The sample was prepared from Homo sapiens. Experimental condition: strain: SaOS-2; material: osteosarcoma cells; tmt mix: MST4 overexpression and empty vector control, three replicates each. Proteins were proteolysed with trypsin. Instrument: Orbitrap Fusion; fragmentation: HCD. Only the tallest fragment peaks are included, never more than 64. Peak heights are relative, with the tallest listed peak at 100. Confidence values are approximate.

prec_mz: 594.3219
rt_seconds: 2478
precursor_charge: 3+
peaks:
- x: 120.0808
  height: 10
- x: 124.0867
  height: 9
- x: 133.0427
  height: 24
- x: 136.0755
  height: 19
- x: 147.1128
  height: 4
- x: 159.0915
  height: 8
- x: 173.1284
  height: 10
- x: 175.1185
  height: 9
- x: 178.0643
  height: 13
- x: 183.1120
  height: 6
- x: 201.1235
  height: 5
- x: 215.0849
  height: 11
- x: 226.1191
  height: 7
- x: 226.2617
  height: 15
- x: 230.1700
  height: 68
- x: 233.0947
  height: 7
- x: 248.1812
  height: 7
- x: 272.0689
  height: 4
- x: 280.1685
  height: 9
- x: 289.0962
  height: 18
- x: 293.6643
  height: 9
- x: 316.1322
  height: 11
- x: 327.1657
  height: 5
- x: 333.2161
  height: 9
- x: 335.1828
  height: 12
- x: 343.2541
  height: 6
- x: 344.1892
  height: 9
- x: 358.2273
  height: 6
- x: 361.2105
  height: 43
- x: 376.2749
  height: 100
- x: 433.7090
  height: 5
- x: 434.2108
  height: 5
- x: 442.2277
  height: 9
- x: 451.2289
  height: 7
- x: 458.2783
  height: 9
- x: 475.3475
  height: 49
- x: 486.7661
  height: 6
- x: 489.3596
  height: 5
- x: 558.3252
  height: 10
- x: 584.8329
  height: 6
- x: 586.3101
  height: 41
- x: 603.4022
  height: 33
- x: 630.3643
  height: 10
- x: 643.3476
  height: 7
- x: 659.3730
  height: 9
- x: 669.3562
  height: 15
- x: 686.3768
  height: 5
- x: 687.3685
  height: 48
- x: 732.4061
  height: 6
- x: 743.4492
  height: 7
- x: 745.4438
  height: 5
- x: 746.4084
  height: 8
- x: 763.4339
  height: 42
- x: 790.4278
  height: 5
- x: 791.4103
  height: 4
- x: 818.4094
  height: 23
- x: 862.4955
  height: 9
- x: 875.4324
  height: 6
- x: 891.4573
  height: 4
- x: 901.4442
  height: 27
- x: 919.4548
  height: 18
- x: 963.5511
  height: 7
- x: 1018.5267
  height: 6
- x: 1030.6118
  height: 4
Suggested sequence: (+229.16)-MPQTMTVC(+57.02)QVK(+229.16)
P(correct): 99%
Calculated mass: 1779.9451 Da; Share of listed intensity explained: 66%; Cleavages seen: 8 of 10; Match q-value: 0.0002; Order not shown by the fragments: P2-T4
Matched peaks: imm. C(cam) (133.0427), internal TV-CO (173.1284), internal TV-H2O (183.1120), internal TV (201.1235), internal TM-H2O (215.0849), internal PQ (226.1191), cleaved tag (230.1700), internal TM (233.0947), internal C(+57.02)Q (289.0962), internal PQT (327.1657), a1 (333.2161), b1 (361.2105), y1 (376.2749), y2 (475.3475), a3 (558.3252), y3 (603.4022), a4 (659.3730), b4-H2O (669.3562), b4 (687.3685), y4-NH3 (746.4084), y4 (763.4339), b5 (818.4094), y5 (862.4955), a6 (891.4573), b6-H2O (901.4442), b6 (919.4548), y6 (963.5511), b7 (1018.5267)